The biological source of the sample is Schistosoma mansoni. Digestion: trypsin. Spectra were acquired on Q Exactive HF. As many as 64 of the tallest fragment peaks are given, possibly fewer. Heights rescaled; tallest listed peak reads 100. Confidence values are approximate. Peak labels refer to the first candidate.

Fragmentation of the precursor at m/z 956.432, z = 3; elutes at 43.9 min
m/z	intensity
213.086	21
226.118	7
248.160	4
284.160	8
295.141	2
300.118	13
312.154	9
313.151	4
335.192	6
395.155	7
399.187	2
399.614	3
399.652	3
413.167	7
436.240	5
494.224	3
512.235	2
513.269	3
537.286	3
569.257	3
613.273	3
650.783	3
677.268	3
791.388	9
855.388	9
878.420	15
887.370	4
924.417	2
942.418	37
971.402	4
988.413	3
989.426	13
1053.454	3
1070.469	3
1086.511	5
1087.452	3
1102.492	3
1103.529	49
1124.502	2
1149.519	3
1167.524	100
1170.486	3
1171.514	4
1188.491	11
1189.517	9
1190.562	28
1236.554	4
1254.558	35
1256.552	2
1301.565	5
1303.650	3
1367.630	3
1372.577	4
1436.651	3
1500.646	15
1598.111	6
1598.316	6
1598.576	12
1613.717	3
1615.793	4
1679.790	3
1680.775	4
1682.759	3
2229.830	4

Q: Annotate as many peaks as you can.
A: {"y2 +TK": 248.160, "y3 +S": 335.192, "y4 +T": 436.240, "y5 +T": 537.286, "y8 +GNM(+15.99)": 855.388, "y9 +S": 942.418, "y10 +Q": 1070.469, "y11 +P": 1167.524, "y12 +S": 1254.558, "y13 +I": 1367.630, "y16 +PSQ": 1679.790, "b4": 413.167, "b5 +V": 512.235, "b6 +G": 569.257, "b10": 1087.452, "b11 +T": 1188.491, "b13 +PS": 1372.577, "b14 +Q": 1500.646, "b15 +I": 1613.717, "y8-CH4SO": 791.388, "y9-CH4SO": 878.420, "y9-H2O": 924.417, "y10-NH3": 1053.454, "y11-CH4SO": 1103.529, "y11-H2O": 1149.519, "y12-CH4SO": 1190.562, "y12-H2O": 1236.554, "y13-CH4SO": 1303.650, "y16-CH4SO": 1615.793, "b4-H2O": 395.155, "b5-H2O": 494.224, "b11-CH4SO": 1124.502, "b11-H2O": 1170.486, "b14-CH4SO": 1436.651, "b16-H2O": 1682.759, "b25-H2O++": 1301.565, "PD internal": 213.086, "PQ internal": 226.118, "PSQ-H2O internal": 295.141, "SPD internal": 300.118, "PDV internal": 312.154, "PSQ internal": 313.151, "SPDV internal": 399.187, "PSQIS internal": 513.269}

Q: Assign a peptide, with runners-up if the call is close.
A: (+42.01)-ASPDVGM(+15.99)AYHTPSQISPQSGNM(+15.99)TTSTK (very high, 99%)

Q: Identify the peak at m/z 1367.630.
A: For m/z 1367.630, the assignment is y13: the last 13 residues (ISPQSGNMTTSTK), charge 1+.

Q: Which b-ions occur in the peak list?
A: b4, b5, b6, b10, b11, b13, b14 and b15.